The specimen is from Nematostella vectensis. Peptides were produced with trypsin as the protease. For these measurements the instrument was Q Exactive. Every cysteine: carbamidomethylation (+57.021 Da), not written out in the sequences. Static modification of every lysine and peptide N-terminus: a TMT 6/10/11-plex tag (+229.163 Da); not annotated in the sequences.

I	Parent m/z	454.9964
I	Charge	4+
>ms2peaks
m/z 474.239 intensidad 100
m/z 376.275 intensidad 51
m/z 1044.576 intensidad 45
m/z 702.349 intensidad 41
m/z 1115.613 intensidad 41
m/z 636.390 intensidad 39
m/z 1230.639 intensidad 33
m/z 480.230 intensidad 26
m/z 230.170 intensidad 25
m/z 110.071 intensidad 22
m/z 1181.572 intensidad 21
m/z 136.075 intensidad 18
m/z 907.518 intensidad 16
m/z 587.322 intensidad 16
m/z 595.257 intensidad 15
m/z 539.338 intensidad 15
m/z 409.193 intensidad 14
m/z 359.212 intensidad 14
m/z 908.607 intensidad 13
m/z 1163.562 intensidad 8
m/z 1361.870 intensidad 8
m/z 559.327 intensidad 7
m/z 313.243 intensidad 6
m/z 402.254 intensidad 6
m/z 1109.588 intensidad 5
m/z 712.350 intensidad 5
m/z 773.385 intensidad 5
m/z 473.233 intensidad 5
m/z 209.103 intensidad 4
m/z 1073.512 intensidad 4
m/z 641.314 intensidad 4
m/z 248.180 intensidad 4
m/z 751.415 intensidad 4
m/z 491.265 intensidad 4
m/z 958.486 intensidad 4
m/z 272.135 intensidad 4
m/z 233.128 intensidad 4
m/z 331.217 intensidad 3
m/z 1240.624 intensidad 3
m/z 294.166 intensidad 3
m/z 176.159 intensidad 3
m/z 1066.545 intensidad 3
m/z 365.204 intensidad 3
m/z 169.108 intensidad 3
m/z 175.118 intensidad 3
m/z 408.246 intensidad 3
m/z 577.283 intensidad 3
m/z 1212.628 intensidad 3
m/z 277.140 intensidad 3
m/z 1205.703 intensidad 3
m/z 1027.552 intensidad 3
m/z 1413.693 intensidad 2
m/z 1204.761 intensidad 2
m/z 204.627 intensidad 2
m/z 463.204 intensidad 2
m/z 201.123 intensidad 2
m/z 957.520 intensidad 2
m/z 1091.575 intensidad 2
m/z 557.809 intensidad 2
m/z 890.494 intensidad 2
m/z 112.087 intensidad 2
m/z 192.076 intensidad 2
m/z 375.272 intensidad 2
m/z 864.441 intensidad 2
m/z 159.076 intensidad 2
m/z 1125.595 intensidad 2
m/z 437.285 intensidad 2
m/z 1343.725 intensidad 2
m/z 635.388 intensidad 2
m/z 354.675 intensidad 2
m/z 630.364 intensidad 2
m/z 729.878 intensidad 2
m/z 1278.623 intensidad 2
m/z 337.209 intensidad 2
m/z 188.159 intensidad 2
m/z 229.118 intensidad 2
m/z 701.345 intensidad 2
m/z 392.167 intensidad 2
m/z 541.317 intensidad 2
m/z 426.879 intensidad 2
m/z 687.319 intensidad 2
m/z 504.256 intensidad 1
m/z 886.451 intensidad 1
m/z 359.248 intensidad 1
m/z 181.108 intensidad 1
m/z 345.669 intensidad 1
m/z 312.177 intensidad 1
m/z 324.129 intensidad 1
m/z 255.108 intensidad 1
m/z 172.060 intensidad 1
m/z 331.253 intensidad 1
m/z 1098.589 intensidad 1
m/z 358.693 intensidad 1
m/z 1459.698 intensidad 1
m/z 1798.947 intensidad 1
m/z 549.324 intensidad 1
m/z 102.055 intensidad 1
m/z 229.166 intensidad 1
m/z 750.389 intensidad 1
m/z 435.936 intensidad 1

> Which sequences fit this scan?
EDIDAHRDPYK, confident, 99%

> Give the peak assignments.
y1 (376.275) | y2 (539.338) | y3 (636.390) | y4 (751.415) | y5 (907.518) | y6 (1044.576) | y7 (1115.613) | y8 (1230.639) | y9 (1343.725) | y10++ (729.878) | b1 (359.212) | b2 (474.239) | b3 (587.322) | b4 (702.349) | b5 (773.385) | b7 (1066.545) | b8 (1181.572) | b9 (1278.623) | b9+++ (426.879) | y1-NH3 (359.248) | y5-NH3 (890.494) | y6-NH3 (1027.552) | y7-NH3 (1098.589) | y8-H2O (1212.628) | b8-H2O (1163.562) | a1 (331.217) | a3 (559.327) | AH-CO internal (181.108) | DI-CO internal (201.123) | AH internal (209.103) | DI internal (229.118) | RD internal (272.135) | HR internal (294.166) | DAH internal (324.129) | AHR internal (365.204) | HRD internal (409.193) | DAHR internal (480.230) | E immonium (102.055) | H immonium (110.071) | R-NH3 immonium (112.087) | Y immonium (136.075) | tag ion (230.170)

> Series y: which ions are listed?
y1, y2, y3, y4, y5, y6, y7, y8, y9 and y10.